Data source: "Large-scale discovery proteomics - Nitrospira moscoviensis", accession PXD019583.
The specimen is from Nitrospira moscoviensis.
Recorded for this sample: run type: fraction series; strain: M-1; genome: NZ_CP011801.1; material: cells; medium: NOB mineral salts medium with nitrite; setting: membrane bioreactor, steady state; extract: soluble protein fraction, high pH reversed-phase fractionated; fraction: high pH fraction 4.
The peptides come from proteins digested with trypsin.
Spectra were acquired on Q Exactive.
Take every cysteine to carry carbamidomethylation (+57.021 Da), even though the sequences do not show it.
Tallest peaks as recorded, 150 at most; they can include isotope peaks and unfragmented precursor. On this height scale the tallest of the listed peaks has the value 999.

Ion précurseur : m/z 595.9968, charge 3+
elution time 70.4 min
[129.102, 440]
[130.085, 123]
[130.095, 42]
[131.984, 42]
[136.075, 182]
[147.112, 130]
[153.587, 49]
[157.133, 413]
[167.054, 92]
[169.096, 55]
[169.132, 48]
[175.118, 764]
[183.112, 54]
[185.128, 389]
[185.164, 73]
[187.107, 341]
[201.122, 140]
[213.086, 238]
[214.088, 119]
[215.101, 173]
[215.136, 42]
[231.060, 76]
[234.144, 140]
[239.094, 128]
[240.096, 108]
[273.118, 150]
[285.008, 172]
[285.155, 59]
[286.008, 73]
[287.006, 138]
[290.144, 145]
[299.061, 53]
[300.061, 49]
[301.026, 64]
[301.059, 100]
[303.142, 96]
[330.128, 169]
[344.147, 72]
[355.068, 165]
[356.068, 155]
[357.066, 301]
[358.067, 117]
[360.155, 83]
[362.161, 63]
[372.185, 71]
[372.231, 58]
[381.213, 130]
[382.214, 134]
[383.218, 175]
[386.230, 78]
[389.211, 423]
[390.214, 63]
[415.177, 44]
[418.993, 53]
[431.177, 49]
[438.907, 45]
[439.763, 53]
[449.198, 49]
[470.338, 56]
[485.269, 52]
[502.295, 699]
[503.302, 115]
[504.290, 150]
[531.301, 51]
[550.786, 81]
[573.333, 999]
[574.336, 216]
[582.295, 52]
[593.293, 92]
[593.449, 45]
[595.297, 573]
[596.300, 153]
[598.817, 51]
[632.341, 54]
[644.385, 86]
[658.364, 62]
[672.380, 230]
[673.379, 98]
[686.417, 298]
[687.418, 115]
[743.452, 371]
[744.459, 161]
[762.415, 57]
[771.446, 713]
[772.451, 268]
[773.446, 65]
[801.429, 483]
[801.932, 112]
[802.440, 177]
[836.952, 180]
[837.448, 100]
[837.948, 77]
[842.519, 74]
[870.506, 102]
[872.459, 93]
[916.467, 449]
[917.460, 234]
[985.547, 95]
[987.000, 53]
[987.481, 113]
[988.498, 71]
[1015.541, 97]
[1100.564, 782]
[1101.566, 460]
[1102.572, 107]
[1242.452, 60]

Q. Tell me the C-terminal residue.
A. Arginine (R)

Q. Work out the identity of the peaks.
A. 175.12 -> y1; 290.14 -> y2; 389.21 -> y3; 502.30 -> y4; 573.33 -> y5; 686.42 -> y6; 916.47 -> y8; 1015.54 -> y9; 801.43 -> y14(2+); 836.95 -> y15(2+); 185.13 -> b2; 504.29 -> b4; 672.38 -> b6; 771.45 -> b7; 386.23 -> b7(2+); 870.51 -> b8; 985.55 -> b9; 1100.56 -> b10; 550.79 -> b10(2+); 273.12 -> y2-NH3; 372.19 -> y3-NH3; 485.27 -> y4-NH3; 598.82 -> b11-NH3(2+); 157.13 -> a2; 644.39 -> a6; 743.45 -> a7; 842.52 -> a8; 169.10 -> internal PA; 187.11 -> internal VD-CO; 215.10 -> internal VD; 231.06 -> internal DD; 330.13 -> internal VDD; 415.18 -> internal DDLA; 136.08 -> Y immonium; 390.21 -> y3+i; 503.30 -> y4+i; 574.34 -> y5+i; 673.38 -> b6+i; 687.42 -> y6+i; 744.46 -> a7+i; 772.45 -> b7+i; 801.93 -> y14(2+)+i; 802.44 -> y14(2+)+2i; 837.45 -> y15(2+)+i; 837.95 -> y15(2+)+2i; 1101.57 -> b10+i; 1102.57 -> b10+2i

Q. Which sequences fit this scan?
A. IAYRPAVVDDLALVDR
Confidence in the match: secure, 99%

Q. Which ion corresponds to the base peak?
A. Ion y5 is the peak at m/z 573.333: the last 5 residues (ALVDR), charge 1+.

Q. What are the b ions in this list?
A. b2, b4, b6, b7, b8, b9 and b10.

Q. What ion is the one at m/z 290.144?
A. m/z 290.144, ion y2, the last 2 residues (DR), charge 1+.

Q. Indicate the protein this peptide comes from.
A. Plasmid stabilization system (NITMOv2_2318, A0A0K2GCQ8), residues 6 to 21.